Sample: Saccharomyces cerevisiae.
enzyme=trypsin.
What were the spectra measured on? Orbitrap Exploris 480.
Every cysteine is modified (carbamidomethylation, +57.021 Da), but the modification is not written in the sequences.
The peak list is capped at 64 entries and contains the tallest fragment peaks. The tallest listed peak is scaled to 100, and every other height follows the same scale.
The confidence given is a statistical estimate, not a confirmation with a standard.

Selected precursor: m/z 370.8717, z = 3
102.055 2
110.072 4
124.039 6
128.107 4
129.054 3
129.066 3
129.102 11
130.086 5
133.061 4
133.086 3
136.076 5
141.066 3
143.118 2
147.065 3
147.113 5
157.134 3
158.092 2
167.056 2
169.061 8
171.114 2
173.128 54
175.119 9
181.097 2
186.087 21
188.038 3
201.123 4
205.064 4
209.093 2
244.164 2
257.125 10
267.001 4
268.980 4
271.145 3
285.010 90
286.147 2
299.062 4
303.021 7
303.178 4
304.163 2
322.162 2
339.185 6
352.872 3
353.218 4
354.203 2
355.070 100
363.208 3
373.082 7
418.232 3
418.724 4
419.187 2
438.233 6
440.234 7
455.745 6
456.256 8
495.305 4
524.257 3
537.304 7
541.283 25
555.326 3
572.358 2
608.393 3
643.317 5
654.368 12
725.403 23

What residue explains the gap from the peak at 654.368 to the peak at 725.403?
Observed difference: 71.035. Matching residue: alanine (A). Residue mass: 71.037.

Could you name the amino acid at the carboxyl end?
Arginine, R.

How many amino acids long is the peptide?
10 amino acid residues.

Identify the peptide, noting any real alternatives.
SIGQAITHQR (confidence 0.99)

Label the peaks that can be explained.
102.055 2 unknown
110.072 4 imm(H)
124.039 6 unknown
128.107 4 unknown
129.054 3 unknown
129.066 3 unknown
129.102 11 unknown
130.086 5 unknown
133.061 4 unknown
133.086 3 unknown
136.076 5 unknown
141.066 3 unknown
143.118 2 unknown
147.065 3 unknown
147.113 5 unknown
157.134 3 unknown
158.092 2 y1-NH3
167.056 2 unknown
169.061 8 unknown
171.114 2 unknown
173.128 54 a2
175.119 9 y1
181.097 2 unknown
186.087 21 unknown
188.038 3 unknown
201.123 4 b2
205.064 4 unknown
209.093 2 unknown
244.164 2 unknown
257.125 10 int(GQA)
267.001 4 unknown
268.980 4 unknown
271.145 3 y4^2+
285.010 90 unknown
286.147 2 y2-NH3
299.062 4 unknown
303.021 7 unknown
303.178 4 y2
304.163 2 unknown
322.162 2 unknown
339.185 6 unknown
352.872 3 unknown
353.218 4 unknown
354.203 2 y6-H2O^2+
355.070 100 unknown
363.208 3 y6^2+
373.082 7 unknown
418.232 3 y7-H2O^2+
418.724 4 y7-NH3^2+
419.187 2 unknown
438.233 6 unknown
440.234 7 y3
455.745 6 y8^2+
456.256 8 unknown
495.305 4 unknown
524.257 3 y4-NH3
537.304 7 unknown
541.283 25 y4
555.326 3 unknown
572.358 2 unknown
608.393 3 unknown
643.317 5 unknown
654.368 12 y5
725.403 23 y6

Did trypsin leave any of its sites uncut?
No, none.

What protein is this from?
Altered inheritance of mitochondria protein 39, mitochondrial (AIM39, Q08223), residues 141 to 150.